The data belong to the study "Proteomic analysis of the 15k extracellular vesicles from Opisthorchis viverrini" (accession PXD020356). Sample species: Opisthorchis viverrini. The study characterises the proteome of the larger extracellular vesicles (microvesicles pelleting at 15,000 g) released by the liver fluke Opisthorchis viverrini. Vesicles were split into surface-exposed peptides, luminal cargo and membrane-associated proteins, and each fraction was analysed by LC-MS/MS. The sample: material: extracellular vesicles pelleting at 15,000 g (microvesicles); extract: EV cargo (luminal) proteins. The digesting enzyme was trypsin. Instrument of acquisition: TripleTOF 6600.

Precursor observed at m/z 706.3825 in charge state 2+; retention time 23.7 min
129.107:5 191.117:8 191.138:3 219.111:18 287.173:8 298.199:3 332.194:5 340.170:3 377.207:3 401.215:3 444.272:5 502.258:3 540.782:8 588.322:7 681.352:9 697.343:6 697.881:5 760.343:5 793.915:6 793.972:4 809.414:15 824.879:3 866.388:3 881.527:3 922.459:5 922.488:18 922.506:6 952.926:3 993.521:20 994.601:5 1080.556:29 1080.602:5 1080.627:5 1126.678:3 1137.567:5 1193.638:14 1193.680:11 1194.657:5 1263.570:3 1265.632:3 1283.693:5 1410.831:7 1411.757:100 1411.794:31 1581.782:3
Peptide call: FALSALQYQDKK
P(correct): 0.99
Could also be: -
Modifications: none
Calculated mass: 1410.7507 Da
Precursor mass error: -0.2 ppm
Share of listed intensity explained: 35%
Cleavages seen: 8 of 11
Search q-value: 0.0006
Observed mass: 1410.750 Da
Order not shown by the fragments: F1-A2, Y8-D10
Ion assignments:
m/z 191.117: a2
m/z 219.111: b2
m/z 332.194: b3
m/z 401.215: b4-18
m/z 540.782: y9^2
m/z 588.322: y10-18^2
m/z 681.352: y5
m/z 809.414: y6
m/z 922.506: y7
m/z 993.521: y8
m/z 1080.556: y9
m/z 1137.567: b10
m/z 1193.638: y10
m/z 1265.632: b11